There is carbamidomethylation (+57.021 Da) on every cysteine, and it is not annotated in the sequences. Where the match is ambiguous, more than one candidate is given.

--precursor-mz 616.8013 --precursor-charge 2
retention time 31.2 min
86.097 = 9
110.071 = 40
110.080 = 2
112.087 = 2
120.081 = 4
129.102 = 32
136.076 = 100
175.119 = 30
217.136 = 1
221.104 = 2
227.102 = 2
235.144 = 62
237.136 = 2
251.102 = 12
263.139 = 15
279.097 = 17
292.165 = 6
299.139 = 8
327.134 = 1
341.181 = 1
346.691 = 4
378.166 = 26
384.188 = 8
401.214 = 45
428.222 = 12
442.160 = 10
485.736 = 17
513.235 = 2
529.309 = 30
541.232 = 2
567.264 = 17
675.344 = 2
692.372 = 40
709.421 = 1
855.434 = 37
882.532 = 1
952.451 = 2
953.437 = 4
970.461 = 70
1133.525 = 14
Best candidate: VYDYYKPER (0.99)
Mods: none
Elemental formula: C58H81N13O17
Precursor error: +0.6 ppm
Backbone bonds with an ion: 7 of 8
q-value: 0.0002
Precursor neutral mass: 1231.588 Da
Order not shown by the fragments: P7-E8
Ions assigned: imm Y at 136.076 | y7+ at 970.461 | a2+ at 235.144 | y3+ at 401.214 | y5+ at 692.372 | y6+ at 855.434 | y1+ at 175.119 | y4+ at 529.309 | b3+ at 378.166 | y7++ at 485.736 | y8++ at 567.264 | YD internal at 279.097 | b2+ at 263.139 | y8+ at 1133.525 | YD-CO internal at 251.102 | y6++ at 428.222 | YDY internal at 442.160 | YY-CO internal at 299.139 | y3-NH3+ at 384.188 | YK internal at 292.165 | y7-NH3+ at 953.437 | y5++ at 346.691 | a4+ at 513.235 | PE internal at 227.102 | y7-H2O+ at 952.451 | y5-NH3+ at 675.344 | imm R-NH3 at 112.087 | b4+ at 541.232 | YY internal at 327.134

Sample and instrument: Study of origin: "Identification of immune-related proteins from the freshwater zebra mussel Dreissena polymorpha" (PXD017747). In terms of species, the sample is from Dreissena polymorpha. Proteolysis: trypsin. MS used: Q Exactive HF.